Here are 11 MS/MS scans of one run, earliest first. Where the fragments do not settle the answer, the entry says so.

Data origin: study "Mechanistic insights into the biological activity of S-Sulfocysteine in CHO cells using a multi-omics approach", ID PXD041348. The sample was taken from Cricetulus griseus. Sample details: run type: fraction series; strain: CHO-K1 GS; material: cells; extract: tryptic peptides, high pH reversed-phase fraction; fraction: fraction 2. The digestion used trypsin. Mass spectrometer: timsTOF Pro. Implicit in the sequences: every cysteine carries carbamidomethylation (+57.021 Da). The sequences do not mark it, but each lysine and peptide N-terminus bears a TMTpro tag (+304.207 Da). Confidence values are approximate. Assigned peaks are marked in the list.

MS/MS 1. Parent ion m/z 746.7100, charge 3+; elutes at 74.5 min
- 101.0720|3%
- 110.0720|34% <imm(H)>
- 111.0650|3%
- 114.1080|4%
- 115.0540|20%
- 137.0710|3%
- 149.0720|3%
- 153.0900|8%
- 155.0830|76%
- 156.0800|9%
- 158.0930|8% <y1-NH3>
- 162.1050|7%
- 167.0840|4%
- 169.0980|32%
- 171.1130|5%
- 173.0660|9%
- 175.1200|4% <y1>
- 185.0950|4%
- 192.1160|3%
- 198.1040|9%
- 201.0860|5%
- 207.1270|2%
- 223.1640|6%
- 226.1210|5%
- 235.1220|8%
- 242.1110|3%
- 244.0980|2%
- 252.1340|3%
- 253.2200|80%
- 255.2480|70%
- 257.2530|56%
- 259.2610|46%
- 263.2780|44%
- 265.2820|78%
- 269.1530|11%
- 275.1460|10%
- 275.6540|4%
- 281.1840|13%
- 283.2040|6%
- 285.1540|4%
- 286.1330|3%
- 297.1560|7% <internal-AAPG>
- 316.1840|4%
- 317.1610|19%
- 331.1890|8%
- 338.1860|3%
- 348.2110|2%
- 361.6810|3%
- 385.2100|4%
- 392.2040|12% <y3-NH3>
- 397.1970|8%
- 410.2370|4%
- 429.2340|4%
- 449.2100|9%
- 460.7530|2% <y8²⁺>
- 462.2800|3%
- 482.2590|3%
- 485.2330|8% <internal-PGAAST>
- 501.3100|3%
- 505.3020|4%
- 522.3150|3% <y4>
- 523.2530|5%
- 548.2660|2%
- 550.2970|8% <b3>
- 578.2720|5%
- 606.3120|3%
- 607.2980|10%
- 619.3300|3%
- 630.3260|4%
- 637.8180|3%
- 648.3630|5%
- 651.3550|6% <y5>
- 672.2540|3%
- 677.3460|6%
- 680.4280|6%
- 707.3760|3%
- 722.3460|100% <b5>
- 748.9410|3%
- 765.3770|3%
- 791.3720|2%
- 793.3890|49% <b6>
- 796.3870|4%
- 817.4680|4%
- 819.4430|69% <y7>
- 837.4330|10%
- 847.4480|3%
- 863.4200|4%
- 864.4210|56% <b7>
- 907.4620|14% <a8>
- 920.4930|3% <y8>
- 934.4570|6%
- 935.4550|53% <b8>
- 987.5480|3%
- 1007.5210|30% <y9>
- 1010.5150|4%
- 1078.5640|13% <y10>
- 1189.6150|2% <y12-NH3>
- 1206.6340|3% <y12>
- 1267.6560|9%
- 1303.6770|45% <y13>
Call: GMGGDAAAPGAASTPAELPHR
Conf.: almost certain
Intensity explained: 38% | Bonds covered: 13 of 20 | Source protein: Lectin, mannose-binding, 1 (Lman1, A0A8C2LZ98) | Taxon: Cricetulus griseus | Neutral mass: 2237.108 Da

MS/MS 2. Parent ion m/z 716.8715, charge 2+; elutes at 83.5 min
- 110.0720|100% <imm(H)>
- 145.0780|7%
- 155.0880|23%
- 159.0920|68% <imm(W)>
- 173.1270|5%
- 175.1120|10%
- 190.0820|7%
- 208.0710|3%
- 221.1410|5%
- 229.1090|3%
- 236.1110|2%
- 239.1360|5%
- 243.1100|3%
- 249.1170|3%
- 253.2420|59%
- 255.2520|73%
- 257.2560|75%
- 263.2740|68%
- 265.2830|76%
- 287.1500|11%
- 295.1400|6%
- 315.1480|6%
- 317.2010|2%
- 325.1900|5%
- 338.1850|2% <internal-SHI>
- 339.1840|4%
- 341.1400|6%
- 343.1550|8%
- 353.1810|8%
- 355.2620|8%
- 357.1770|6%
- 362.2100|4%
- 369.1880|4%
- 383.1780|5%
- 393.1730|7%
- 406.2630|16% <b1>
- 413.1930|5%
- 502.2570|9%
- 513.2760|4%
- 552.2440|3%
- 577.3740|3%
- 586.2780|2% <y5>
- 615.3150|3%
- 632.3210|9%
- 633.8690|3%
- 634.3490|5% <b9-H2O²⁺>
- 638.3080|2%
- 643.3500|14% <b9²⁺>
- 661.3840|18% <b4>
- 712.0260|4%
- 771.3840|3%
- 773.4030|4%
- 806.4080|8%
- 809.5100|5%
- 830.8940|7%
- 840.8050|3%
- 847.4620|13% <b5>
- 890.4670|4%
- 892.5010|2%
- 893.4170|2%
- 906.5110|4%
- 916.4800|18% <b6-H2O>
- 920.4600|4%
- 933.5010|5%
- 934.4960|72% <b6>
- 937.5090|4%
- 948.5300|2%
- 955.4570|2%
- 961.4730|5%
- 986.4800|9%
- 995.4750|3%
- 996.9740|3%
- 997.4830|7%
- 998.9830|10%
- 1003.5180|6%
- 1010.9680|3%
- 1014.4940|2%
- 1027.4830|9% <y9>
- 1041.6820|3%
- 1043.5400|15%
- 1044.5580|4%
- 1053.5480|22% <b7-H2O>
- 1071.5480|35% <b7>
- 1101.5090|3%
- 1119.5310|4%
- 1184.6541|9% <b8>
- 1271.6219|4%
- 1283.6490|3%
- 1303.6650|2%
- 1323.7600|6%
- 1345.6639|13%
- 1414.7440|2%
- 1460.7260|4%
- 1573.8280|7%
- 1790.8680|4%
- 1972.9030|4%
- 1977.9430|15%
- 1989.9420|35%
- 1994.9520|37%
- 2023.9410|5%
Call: TPGTWSHITE
Conf.: almost certain
Intensity explained: 33% | Bonds covered: 7 of 9 | Source protein: Aspartate aminotransferase (Got1, G3GZZ0) | Taxon: Cricetulus griseus | Neutral mass: 1431.728 Da

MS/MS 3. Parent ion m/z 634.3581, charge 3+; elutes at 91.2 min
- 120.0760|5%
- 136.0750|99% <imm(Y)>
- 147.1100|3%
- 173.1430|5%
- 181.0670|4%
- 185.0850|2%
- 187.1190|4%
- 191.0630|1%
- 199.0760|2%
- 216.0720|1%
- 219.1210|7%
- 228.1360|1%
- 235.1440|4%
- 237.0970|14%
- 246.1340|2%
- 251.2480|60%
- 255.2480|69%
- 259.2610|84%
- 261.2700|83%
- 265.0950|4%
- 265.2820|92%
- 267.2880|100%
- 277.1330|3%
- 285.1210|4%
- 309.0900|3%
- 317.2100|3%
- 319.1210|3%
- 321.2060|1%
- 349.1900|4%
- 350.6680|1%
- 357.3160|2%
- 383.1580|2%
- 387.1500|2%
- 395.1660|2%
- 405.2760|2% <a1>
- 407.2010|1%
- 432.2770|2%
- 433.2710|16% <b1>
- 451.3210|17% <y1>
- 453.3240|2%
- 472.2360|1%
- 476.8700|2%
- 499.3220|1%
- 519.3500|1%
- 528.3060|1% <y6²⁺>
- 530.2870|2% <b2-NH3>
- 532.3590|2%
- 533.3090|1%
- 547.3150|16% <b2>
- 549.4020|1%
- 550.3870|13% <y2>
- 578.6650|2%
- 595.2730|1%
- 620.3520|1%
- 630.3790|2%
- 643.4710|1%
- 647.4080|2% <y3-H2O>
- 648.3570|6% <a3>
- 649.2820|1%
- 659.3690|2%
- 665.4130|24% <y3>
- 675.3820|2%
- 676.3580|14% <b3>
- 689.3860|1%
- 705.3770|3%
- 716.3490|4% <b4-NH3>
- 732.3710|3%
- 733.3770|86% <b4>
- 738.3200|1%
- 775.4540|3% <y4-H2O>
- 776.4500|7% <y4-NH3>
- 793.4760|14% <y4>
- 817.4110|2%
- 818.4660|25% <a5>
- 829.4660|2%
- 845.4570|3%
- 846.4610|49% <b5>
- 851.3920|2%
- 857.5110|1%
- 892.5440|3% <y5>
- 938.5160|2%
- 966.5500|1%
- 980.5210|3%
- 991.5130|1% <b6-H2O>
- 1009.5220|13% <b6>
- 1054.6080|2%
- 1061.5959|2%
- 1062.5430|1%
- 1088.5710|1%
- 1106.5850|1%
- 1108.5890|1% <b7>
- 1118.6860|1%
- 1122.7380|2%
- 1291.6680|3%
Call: QNEGIYVQDVK
Conf.: almost certain
Intensity explained: 39% | Bonds covered: 10 of 10 | Neutral mass: 1900.052 Da

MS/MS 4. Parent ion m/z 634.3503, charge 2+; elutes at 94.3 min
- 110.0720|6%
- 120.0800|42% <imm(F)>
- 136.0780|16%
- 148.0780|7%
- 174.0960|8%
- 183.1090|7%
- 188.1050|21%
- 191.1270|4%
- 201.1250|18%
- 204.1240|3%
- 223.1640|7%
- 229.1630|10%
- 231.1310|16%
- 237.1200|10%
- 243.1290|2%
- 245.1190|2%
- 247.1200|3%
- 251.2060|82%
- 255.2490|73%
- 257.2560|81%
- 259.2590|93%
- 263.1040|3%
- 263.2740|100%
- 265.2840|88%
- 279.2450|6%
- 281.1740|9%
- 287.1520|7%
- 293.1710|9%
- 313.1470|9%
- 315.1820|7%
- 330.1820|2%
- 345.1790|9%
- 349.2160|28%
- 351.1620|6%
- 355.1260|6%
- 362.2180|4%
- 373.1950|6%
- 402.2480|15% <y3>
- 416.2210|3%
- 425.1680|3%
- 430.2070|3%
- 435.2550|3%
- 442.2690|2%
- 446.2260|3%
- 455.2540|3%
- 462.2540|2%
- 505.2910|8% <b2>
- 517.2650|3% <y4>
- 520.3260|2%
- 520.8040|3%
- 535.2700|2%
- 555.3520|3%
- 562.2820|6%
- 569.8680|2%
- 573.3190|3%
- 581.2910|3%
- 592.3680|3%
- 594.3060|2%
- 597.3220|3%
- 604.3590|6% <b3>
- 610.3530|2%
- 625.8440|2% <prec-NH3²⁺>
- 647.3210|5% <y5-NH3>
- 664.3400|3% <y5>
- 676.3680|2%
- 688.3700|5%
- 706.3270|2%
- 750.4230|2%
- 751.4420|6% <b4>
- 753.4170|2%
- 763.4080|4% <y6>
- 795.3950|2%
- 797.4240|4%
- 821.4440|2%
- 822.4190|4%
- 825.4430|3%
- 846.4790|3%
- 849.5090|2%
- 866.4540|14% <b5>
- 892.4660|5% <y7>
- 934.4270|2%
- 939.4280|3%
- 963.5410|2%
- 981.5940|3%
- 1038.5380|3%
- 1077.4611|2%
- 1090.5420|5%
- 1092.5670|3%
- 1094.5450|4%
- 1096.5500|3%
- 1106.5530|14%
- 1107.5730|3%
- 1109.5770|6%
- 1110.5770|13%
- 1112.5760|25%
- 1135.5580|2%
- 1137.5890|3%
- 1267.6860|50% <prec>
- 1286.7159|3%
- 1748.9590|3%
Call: AEVFDLNR
Conf.: about even
Neutral mass: 1266.686 Da

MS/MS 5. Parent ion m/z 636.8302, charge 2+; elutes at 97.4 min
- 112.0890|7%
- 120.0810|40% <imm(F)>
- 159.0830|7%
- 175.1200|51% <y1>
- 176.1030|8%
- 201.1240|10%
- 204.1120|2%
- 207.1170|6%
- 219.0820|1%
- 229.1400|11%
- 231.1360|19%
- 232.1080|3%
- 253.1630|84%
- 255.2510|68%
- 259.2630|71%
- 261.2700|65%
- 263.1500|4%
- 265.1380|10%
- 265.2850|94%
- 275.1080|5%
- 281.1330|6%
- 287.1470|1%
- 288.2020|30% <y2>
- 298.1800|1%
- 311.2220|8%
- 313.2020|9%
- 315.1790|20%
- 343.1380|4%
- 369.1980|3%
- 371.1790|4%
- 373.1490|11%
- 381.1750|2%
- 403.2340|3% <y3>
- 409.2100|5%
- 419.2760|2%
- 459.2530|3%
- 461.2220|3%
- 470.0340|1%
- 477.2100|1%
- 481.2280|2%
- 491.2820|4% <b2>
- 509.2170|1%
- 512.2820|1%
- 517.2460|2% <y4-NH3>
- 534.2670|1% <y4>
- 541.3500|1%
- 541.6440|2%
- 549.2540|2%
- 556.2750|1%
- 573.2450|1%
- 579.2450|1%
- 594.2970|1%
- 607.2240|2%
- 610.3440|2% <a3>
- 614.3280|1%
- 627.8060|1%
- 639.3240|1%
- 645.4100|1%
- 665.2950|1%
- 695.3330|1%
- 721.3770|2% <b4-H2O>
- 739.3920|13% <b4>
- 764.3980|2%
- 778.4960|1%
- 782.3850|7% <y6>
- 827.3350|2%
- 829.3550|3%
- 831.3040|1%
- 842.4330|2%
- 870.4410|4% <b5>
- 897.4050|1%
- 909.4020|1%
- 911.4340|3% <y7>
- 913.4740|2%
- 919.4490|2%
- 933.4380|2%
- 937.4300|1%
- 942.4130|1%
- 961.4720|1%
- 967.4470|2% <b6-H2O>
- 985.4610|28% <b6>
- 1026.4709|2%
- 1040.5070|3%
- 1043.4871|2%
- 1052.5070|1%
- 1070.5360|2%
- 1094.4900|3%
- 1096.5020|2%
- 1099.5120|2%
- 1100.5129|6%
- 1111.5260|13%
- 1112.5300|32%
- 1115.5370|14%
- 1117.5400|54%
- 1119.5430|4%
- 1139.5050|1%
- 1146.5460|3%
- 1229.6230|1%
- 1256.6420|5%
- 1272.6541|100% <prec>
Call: GEFTMDLR
Conf.: almost certain
Intensity explained: 28% | Bonds covered: 6 of 7 | Source protein: Profilin (Pfn1, A0A3L7GNI5) | Taxon: Cricetulus griseus | Neutral mass: 1271.646 Da

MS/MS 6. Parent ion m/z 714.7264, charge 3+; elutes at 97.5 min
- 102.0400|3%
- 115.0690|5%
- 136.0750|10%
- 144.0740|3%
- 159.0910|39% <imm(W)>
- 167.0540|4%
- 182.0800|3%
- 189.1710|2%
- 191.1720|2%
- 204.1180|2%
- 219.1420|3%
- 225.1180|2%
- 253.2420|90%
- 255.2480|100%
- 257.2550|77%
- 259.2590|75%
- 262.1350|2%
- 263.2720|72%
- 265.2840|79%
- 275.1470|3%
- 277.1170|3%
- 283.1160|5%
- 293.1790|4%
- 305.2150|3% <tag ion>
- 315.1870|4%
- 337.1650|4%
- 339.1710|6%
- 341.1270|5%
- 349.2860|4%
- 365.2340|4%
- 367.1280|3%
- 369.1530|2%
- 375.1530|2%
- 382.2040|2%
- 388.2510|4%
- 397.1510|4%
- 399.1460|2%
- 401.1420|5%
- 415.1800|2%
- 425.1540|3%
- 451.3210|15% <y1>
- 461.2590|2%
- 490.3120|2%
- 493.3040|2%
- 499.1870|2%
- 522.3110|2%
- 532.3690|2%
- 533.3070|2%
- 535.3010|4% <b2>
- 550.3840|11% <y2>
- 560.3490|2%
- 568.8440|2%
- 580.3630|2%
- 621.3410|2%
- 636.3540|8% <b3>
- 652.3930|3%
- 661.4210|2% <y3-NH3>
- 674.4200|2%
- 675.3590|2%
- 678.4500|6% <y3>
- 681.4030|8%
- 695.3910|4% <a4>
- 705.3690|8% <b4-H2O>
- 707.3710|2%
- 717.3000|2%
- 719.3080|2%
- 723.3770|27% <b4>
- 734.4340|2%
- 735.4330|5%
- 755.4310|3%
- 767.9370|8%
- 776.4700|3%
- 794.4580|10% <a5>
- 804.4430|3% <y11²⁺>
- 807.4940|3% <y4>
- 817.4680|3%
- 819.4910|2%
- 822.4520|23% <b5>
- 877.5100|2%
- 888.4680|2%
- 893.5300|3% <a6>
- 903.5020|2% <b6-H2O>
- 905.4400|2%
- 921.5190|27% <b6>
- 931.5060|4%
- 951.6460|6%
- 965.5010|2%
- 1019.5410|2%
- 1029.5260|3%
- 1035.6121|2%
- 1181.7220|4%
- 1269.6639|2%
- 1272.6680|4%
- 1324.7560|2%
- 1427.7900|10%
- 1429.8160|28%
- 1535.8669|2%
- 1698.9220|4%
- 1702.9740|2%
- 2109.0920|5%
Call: TETSVVWNNEQVK
Conf.: almost certain
Intensity explained: 21% | Bonds covered: 9 of 12 | Neutral mass: 2141.157 Da

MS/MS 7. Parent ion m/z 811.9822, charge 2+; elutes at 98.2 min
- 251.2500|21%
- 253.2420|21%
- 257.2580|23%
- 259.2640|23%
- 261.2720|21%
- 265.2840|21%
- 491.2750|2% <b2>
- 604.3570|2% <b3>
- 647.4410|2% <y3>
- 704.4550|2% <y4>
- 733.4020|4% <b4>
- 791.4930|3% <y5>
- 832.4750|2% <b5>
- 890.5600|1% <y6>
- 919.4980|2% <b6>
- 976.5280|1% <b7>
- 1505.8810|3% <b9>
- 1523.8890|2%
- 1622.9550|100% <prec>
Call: ADIEVSGPKV
Conf.: highly likely
Intensity explained: 48% | Bonds covered: 7 of 9 | Neutral mass: 1621.950 Da

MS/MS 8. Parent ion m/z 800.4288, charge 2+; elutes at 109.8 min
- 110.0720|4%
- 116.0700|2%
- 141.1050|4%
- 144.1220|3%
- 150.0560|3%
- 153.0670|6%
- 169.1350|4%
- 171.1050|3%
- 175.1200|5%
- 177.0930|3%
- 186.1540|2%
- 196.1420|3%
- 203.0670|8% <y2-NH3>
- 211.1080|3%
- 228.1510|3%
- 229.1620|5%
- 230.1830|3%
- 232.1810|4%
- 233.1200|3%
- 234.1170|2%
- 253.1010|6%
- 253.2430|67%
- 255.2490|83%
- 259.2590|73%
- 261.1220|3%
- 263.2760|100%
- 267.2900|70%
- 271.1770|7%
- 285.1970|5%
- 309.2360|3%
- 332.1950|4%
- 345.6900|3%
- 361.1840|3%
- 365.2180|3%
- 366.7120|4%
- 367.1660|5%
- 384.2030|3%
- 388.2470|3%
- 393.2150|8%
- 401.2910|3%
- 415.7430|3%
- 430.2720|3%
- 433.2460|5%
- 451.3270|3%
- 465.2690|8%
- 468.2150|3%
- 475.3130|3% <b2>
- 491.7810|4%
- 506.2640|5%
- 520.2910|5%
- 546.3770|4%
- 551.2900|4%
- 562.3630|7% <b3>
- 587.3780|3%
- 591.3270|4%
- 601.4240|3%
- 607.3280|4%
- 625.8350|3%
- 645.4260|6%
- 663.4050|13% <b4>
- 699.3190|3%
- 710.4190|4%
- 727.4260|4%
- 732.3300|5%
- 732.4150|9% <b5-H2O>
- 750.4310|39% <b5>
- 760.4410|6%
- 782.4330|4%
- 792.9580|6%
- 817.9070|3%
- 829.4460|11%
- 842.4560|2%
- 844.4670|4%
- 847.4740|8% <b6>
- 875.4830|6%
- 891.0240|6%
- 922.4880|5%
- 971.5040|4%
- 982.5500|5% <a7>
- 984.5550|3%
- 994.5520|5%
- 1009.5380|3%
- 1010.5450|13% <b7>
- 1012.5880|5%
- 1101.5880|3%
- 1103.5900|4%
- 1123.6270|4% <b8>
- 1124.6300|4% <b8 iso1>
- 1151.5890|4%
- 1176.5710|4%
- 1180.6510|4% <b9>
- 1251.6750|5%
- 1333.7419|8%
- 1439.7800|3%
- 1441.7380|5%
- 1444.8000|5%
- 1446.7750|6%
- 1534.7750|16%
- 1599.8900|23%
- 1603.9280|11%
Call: AVSTSPYLGSISN
Conf.: about even
Neutral mass: 1598.843 Da

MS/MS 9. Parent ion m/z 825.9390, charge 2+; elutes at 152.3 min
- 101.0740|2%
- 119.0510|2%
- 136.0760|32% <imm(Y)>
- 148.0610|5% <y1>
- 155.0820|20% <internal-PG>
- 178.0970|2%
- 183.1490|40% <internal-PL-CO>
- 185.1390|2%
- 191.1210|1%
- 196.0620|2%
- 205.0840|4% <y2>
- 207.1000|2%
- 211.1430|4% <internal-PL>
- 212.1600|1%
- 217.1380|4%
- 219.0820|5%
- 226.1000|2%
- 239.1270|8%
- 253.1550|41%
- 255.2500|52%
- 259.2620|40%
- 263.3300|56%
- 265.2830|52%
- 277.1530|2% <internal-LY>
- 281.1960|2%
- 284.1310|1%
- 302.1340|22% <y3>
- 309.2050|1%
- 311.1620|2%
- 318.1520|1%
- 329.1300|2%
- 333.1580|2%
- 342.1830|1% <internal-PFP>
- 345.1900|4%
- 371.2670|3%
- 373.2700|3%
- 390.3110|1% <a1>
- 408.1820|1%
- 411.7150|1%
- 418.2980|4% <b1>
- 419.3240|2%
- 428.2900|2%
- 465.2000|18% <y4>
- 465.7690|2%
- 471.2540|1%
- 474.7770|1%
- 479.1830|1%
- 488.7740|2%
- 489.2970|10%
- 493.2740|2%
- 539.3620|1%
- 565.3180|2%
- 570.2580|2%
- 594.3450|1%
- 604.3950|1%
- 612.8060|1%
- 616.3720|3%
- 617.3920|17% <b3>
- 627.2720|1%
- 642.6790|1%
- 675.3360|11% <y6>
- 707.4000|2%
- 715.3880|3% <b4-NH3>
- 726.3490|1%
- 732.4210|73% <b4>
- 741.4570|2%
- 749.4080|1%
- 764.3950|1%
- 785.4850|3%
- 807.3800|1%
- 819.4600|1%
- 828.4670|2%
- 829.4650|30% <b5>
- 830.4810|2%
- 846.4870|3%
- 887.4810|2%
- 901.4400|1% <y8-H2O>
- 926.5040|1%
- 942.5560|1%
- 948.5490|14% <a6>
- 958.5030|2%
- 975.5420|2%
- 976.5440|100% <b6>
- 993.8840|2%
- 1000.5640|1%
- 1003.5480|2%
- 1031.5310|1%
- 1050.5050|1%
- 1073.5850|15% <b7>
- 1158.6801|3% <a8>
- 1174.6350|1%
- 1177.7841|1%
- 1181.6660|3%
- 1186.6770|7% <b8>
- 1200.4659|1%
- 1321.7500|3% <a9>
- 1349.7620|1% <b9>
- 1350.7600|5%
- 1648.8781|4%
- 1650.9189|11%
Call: LAQDPFPLYPGE
Conf.: almost certain
Intensity explained: 52% | Bonds covered: 10 of 11 | Neutral mass: 1649.863 Da

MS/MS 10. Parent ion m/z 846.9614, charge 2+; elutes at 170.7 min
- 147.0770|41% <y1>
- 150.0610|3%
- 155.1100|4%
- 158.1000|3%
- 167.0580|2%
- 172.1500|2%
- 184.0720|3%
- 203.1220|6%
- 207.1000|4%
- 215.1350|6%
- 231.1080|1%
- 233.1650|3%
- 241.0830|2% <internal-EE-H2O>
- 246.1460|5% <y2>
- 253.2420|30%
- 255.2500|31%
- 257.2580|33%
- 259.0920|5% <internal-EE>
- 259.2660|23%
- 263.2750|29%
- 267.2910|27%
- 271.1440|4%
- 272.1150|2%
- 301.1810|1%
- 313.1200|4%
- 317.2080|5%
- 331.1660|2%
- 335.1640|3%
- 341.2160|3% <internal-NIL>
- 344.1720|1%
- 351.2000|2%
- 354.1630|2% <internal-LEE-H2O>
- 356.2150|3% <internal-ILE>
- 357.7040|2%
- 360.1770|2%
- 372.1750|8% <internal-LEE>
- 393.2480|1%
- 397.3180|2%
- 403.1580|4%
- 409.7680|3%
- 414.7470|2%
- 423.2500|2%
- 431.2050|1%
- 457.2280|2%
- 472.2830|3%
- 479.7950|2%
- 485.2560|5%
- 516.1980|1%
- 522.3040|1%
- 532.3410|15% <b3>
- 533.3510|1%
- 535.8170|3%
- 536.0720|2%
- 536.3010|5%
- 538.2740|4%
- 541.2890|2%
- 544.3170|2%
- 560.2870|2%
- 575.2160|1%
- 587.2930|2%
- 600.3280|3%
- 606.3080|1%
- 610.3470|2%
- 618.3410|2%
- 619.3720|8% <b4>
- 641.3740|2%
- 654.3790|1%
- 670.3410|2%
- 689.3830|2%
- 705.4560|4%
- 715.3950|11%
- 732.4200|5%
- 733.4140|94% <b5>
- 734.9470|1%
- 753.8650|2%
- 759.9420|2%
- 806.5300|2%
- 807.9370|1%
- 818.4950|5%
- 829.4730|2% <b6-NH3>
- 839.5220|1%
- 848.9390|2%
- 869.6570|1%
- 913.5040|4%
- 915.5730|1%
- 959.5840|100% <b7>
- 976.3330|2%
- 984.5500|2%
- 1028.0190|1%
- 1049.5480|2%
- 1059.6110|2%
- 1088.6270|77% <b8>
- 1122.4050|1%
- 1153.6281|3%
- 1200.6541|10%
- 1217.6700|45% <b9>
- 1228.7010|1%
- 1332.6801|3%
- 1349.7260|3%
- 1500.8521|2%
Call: GGISNILEEMVVQ
Conf.: almost certain
Intensity explained: 52% | Bonds covered: 8 of 12 | Neutral mass: 1691.908 Da

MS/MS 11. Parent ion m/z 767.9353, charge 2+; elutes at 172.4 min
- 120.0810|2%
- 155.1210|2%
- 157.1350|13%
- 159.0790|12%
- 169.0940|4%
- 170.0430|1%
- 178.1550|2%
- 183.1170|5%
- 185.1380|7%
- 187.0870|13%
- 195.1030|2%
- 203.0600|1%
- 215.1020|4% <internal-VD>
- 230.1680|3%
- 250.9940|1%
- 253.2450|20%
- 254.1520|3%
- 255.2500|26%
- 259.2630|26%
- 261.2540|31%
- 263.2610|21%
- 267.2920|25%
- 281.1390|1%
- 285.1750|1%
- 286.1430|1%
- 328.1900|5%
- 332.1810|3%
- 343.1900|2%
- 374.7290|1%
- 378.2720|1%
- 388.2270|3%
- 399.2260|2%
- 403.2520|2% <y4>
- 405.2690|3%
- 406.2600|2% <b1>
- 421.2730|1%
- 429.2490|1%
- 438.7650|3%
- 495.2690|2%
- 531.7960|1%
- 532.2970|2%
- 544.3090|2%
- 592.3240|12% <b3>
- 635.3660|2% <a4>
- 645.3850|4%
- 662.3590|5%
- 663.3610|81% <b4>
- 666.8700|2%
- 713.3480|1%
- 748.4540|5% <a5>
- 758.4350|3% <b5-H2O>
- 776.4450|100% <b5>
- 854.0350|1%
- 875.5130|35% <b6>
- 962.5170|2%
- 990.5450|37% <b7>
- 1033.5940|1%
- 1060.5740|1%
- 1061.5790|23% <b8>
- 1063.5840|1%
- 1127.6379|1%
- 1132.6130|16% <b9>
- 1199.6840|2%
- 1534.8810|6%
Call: TGEAIVDAALSAL
Conf.: almost certain
Intensity explained: 53% | Bonds covered: 8 of 12 | Source protein: Protein disulfide-isomerase A6 (Pdia6, A0A8C2MCQ6) | Taxon: Cricetulus griseus | Neutral mass: 1533.856 Da